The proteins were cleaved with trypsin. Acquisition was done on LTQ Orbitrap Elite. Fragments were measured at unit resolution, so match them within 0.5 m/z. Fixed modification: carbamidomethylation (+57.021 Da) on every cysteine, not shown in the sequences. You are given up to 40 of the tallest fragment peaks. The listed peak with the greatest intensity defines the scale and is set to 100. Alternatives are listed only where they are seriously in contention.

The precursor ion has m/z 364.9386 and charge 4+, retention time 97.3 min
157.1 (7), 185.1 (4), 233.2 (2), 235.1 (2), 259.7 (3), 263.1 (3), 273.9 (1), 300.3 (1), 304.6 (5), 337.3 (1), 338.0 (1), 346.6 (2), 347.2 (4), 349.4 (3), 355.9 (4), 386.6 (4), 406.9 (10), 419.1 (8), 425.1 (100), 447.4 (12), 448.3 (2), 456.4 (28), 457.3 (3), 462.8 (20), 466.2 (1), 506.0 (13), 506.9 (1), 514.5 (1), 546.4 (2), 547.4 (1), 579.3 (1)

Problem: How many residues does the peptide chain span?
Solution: Its length is 12 residues.

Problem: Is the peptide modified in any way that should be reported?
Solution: Negative.

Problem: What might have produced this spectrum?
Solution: ALDFVVDHHFTR (99%)

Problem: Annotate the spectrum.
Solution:
- y(5)²⁺, 349.4
- y(6)²⁺, 406.9
- y(7)²⁺, 456.4
- y(8)²⁺, 506.0
- y(10)³⁺, 425.1
- y(11)³⁺, 462.8
- b(2), 185.1
- b(4), 447.4
- b(5), 546.4
- b(4) 13C, 448.3

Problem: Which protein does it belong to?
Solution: Collagen alpha-3(VI) chain (COL6A3, A0A8D0XST9), residues 324 to 335; number of other genes with the same peptide: 40.

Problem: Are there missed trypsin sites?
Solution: None were missed.

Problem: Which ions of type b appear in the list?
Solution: b2, b4 and b5.

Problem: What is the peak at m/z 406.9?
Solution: m/z 406.9 is due to y(6)²⁺, that is, the last 6 residues (DHHFTR), charge 2+.